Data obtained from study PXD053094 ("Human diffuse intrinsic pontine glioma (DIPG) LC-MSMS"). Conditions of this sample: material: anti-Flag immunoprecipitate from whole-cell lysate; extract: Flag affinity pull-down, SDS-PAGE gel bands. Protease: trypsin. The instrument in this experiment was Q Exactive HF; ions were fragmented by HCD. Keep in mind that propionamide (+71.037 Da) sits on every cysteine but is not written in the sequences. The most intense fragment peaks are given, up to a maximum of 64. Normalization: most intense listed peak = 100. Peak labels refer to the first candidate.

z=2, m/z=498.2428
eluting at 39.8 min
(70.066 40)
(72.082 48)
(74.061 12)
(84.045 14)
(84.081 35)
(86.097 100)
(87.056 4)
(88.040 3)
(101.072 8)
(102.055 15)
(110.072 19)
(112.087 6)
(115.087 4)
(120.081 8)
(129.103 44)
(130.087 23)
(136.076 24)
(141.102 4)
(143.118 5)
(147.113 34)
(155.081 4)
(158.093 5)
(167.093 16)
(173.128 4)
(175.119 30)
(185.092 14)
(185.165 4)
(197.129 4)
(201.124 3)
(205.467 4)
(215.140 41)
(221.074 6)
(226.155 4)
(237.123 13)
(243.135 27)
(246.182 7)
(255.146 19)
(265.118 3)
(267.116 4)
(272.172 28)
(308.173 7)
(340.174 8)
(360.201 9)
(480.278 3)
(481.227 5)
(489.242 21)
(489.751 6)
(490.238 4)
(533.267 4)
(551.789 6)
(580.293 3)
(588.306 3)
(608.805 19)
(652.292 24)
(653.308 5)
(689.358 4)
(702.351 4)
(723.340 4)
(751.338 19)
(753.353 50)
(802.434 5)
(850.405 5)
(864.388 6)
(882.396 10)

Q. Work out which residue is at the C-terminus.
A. Residue: arginine (R).

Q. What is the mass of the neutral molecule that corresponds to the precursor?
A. With 1.00728 as the proton mass, (m/z − 1.00728) × 2 = 994.471 Da.

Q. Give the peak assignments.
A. 175.119 [y1 +R], 360.201 [y3 +NA], 489.242 [y4 +E], 753.353 [y6 +TY], 882.396 [y7 +E], 243.135 [b2 +LE], 158.093 [y1-NH3], 864.388 [y7-H2O], 215.140 [a2], 74.061 [imm T], 84.045 [imm E-H2O], 86.097 [imm L/I], 87.056 [imm N], 102.055 [imm E], 112.087 [imm R-NH3], 136.076 [imm Y]

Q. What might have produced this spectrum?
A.
  LETYENAR, high, 99%

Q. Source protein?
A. Pre-mRNA-processing factor 6 (PRPF6, O94906), residues 443 to 450.

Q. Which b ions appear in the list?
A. b2.

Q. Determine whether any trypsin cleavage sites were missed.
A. None.

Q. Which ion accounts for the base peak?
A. The annotation at m/z 86.097 is imm L/I, which stands for the immonium ion of leucine or isoleucine.